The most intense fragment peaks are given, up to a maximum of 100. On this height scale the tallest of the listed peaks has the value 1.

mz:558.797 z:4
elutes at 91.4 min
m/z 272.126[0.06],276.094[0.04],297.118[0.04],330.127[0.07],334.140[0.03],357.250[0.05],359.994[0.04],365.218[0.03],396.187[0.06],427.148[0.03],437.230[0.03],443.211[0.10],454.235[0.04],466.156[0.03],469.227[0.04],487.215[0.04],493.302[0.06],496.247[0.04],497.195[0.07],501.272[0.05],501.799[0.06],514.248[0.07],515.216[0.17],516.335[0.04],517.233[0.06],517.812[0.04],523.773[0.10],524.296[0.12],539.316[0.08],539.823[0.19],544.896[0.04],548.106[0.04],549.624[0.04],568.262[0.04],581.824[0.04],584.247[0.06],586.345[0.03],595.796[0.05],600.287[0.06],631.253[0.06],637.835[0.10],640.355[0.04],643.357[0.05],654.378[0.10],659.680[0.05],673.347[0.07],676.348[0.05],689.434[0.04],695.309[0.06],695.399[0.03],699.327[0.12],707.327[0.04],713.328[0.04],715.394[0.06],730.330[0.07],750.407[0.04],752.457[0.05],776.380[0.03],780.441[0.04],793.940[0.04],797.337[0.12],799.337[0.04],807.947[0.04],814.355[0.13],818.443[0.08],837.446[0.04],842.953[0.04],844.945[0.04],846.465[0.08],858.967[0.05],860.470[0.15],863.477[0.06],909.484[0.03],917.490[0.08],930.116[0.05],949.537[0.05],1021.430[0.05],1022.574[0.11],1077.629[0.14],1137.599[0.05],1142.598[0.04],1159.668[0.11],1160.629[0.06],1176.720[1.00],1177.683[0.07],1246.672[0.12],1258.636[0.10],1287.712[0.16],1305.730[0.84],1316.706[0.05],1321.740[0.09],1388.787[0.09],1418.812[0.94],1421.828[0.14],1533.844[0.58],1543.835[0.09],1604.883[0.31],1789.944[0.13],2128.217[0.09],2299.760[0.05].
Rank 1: ALEEANADLEVKIRD[-18.0106]WHLK, more likely than not, 80% / other, less likely, 20%
Precursor neutral mass: 2231.159 Da
Annotated peaks: 330.127 internal EEA, 437.230 internal WHL, 443.211 b4+, 514.248 b5+, 539.316 y8++, 699.327 b7+, 793.940 y13-H2O++, 797.337 b8-NH3+, 814.355 b8+, 818.443 y6-H2O+, 949.537 y7+, 1077.629 y8+, 1159.668 y9-NH3+, 1287.712 y10-H2O+, 1305.730 y10+, 1418.812 y11+, 1533.844 y12+, 1604.883 y13+, 1789.944 y15+

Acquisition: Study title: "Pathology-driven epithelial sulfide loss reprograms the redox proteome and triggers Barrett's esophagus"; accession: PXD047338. organism=Homo sapiens. Conditions of this sample: material: esophageal biopsy. Protease: trypsin. Instrument used: timsTOF Pro 2.